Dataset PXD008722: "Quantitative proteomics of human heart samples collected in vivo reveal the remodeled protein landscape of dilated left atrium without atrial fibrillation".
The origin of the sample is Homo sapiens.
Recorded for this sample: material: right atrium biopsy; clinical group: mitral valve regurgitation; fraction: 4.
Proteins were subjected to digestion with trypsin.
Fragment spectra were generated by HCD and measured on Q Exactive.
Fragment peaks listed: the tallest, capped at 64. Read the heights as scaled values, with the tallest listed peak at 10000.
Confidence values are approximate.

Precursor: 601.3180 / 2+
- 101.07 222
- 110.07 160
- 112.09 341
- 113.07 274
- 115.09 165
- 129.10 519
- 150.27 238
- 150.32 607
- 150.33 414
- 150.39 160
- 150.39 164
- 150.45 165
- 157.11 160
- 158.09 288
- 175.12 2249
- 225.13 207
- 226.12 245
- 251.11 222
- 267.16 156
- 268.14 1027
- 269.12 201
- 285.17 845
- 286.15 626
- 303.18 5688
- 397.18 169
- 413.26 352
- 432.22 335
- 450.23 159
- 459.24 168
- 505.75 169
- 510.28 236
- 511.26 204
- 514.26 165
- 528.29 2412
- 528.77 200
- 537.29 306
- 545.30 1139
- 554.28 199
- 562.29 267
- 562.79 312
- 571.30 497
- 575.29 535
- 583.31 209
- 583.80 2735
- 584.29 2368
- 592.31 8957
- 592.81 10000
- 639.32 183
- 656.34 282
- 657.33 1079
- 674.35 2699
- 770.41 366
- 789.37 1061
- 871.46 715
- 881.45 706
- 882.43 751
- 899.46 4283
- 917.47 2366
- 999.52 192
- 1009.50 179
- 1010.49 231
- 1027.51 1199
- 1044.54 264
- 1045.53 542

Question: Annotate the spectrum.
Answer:
175.12 y1
303.18 y2
432.22 y3
545.30 y4
674.35 y5
789.37 y6
917.47 y7
459.24 y7^2
537.29 y8^2
285.17 b2
413.26 b3
528.29 b4
657.33 b5
770.41 b6
899.46 b7
450.23 b7^2
1027.51 b8
514.26 b8^2
157.11 y1-H2O
158.09 y1-NH3
286.15 y2-NH3
656.34 y5-H2O
528.77 y8-NH3^2
267.16 b2-H2O
268.14 b2-NH3
510.28 b4-H2O
511.26 b4-NH3
639.32 b5-H2O
881.45 b7-H2O
882.43 b7-NH3
1009.50 b8-H2O
1010.49 b8-NH3
505.75 b8-NH3^2
101.07 a1
871.46 a7
999.52 a8
592.31 precursor-H2O^2
592.81 precursor-NH3^2
112.09 imm. R-NH3

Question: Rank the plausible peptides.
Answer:
- QRKDELEQR [0.99]

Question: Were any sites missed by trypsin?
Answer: The enzyme failed to cut after R2 and K3, giving a count of 2.

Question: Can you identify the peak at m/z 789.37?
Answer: The signal at m/z 789.37 corresponds to y6, namely the last 6 residues (DELEQR), charge 1+.